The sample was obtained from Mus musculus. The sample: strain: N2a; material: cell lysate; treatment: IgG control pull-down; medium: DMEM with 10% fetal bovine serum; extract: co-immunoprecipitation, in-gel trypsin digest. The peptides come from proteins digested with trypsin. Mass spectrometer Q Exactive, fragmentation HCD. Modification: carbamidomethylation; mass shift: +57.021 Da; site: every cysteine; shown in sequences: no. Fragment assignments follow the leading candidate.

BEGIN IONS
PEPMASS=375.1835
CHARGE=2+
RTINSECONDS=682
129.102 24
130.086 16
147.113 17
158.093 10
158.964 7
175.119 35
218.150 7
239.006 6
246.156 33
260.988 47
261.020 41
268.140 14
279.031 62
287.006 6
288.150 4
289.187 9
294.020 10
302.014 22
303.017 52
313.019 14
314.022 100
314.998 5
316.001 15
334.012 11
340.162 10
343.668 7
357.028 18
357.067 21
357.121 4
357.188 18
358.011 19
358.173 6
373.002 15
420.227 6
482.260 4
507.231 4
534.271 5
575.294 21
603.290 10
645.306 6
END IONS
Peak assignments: y1 +K at 147.113; y2 +A at 218.150; y3 +A at 289.187; y4 +M at 420.227; y5 +N at 534.271; y1-H2O at 129.102; y1-NH3 at 130.086
Proposed peptide: NTNMAAK
Reliability: fairly confident
Also possible: none in contention
Chemical formula: C29H52N10O11S | Calculated mass: 748.3538 Da | Mass error: -1.8 ppm | Share of listed intensity explained: 11% | Backbone bonds with an ion: 5 of 6 | Protein match: Plectin (Plec, Q9QXS1) | Protein positions: 793-799 | Residues the ladder does not order: N1-T2